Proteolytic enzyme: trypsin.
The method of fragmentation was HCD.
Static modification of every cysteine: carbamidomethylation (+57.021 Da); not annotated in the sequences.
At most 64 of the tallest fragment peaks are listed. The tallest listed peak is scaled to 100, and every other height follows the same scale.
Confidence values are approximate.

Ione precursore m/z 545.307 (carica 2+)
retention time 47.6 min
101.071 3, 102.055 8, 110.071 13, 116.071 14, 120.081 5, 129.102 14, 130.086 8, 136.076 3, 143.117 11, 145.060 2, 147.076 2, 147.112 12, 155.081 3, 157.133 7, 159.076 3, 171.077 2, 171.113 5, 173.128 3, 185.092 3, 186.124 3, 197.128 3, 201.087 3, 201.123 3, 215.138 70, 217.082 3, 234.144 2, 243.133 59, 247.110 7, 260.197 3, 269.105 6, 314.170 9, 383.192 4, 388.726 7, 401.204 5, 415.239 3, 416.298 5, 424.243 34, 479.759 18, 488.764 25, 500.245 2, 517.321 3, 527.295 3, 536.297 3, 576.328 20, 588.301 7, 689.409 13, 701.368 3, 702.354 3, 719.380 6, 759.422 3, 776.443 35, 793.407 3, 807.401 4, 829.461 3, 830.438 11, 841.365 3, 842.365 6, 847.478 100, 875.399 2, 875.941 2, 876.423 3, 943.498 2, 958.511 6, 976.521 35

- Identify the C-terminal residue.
  K, that is, lysine.

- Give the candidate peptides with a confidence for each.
  IEASLCRIK
Posterior probability: 99%

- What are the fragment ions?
  imm E = 102.055, y1-H2O = 129.102, y1-NH3 = 130.086, y1 = 147.112, int(AS) = 159.076, int(SL-CO) = 173.128, int(EA) = 201.087, int(SL) = 201.123, a2 = 215.138, b2 = 243.133, y2 = 260.197, b3 = 314.170, b4-H2O = 383.192, y6²⁺ = 388.726, b4 = 401.204, y7-H2O²⁺ = 415.239, y3 = 416.298, y7²⁺ = 424.243, y8-H2O²⁺ = 479.759, y8²⁺ = 488.764, precursor-H2O²⁺ = 536.297, y4 = 576.328, y5 = 689.409, y6-NH3 = 759.422, y6 = 776.443, y7-H2O = 829.461, y7 = 847.478, b8 = 943.498, y8-H2O = 958.511, y8 = 976.521

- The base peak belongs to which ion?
  You are looking at y7 at m/z 847.478, which corresponds to the last 7 residues (ASLCRIK), charge 1+.